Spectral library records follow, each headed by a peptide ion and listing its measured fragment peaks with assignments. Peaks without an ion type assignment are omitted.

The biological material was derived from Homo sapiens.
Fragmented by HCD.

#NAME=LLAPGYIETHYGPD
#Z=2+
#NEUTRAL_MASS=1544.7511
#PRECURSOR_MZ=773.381
110.07, 9 imm H
127.09, 6 internal PG-CO
136.08, 12 imm Y
141.10, 7 internal AP-CO
155.08, 26 internal PG
169.10, 6 internal AP
199.18, 64 a2
226.12, 6 internal APG
227.18, 100 b2
231.10, 38 y2
288.12, 17 y3
298.21, 17 b3
318.14, 30 internal PGY
389.18, 6 internal APGY
402.18, 5 internal THY
431.23, 8 internal PGYI
451.18, 14 y4
531.22, 6 internal ETHY
560.27, 7 internal PGYIE
588.24, 25 y5
615.77, 7 y11-H2O 2+
624.78, 98 y11 2+
660.30, 22 y12 2+
689.29, 20 y6
800.32, 6 y7-H2O
818.33, 29 y7
931.41, 27 y8
1094.48, 12 y9
1151.50, 28 y10
1248.55, 46 y11
1319.59, 9 y12
Confidence: near certain